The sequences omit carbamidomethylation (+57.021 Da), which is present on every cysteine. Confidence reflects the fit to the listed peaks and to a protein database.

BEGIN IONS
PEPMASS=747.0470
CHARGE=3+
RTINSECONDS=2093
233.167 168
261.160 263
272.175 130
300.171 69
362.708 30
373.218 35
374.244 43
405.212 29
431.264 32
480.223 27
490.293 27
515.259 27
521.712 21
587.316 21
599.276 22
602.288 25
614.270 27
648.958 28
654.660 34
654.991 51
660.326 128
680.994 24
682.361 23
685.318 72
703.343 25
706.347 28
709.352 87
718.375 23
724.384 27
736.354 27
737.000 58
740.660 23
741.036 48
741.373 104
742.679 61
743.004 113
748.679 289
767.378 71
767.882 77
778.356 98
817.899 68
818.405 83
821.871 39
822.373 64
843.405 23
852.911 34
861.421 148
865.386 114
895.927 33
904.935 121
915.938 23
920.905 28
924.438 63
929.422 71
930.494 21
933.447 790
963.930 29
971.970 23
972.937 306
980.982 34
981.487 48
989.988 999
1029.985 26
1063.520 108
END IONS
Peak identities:
490.293: y4
767.378: y13^2
817.899: y14^2
861.421: y15^2
904.935: y16^2
933.447: y17^2
989.988: y18^2
660.326: y18^3
1063.520: y19^2
709.352: y19^3
261.160: b2
374.244: b3
431.264: b4
852.911: y15-NH3^2
895.927: y16-H2O^2
924.438: y17-H2O^2
980.982: y18-H2O^2
981.487: y18-NH3^2
587.316: b6-H2O
233.167: a2
741.036: precursor-H2O^3
741.373: precursor-NH3^3
405.212: FLGS internal
767.882: y13^2 iso1
818.405: y14^2 iso1
Interpretation: IFLGSSTGNMLVDREETLEK
Confidence: good, 90%
Molecular formula: C96H159N25O34S
Mass error: -0.5 ppm
Explained intensity: 62%
Backbone bonds with an ion: 8 of 19
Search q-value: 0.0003
Order taken from the database: G8-E16, T17-K20

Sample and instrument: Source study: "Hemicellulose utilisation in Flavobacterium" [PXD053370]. The sample is from Flavobacterium sp. F52. Whole-cell proteomics of Flavobacterium strains grown on xyloglucan versus glucose as sole carbon source to identify the machinery for xyloglucan utilisation. Triplicate cultures were compared by label-free quantification, revealing an induced polysaccharide utilisation locus (XyGUL). The sample: strain: DSM2064 (UW101); material: whole cells; medium: minimal A medium with xyloglucan. The enzyme used for digestion was trypsin. Measured on Orbitrap Fusion.